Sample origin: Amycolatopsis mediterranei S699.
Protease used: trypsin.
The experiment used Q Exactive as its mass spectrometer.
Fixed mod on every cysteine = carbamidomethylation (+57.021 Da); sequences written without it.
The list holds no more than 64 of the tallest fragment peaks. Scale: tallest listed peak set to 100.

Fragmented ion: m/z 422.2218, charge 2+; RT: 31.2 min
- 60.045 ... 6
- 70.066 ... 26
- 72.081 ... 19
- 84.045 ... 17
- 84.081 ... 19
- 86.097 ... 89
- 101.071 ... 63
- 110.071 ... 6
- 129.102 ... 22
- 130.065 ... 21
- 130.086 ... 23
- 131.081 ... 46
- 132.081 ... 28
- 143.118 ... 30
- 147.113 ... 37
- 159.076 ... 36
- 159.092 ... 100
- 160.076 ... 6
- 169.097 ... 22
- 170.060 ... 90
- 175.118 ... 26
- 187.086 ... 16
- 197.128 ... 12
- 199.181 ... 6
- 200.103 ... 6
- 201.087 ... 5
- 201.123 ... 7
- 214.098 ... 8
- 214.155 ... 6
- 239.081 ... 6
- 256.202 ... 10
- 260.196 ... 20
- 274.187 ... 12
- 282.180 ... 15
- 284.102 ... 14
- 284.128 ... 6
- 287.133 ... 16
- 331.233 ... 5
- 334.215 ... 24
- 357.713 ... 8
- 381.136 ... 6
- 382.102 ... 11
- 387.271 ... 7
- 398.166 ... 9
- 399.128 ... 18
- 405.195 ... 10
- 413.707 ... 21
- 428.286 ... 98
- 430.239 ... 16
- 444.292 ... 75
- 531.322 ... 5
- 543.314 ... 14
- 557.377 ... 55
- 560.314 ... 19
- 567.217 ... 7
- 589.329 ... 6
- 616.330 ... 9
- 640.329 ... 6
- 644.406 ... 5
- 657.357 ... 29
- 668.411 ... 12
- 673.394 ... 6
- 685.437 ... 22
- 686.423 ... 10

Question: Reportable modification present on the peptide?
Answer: No, nothing to report.

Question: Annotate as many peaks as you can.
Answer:
| m/z | ion |
|---|---|
| 159.092 | Imm-W |
| 428.286 | y4 |
| 86.097 | Imm-L/I |
| 147.113 | y1 |
| 657.357 | y6 |
| 70.066 | Imm-P |
| 130.086 | y1-NH3 |
| 129.102 | y1-H2O |
| 413.707 | prec-NH3++ |
| 260.196 | y2 |
| 84.081 | Imm-K-NH3 |
| 399.128 | b3-NH3 |
| 282.180 | int. PAI |
| 543.314 | y5 |
| 284.102 | b2-NH3 |
| 398.166 | int. NDPA |
| 567.217 | b5-NH3 |
| 640.329 | y6-NH3 |
| 331.233 | y3 |

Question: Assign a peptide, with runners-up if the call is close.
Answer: WNDPAIK
Est. probability: 99%
Other candidates: -
Probably mixed in: SAQIGLVR [z=2] - b2 159.076, y1 175.118, y2 274.187, b3 287.133, y3 387.271, y4 444.292, y5 557.377, y6 685.437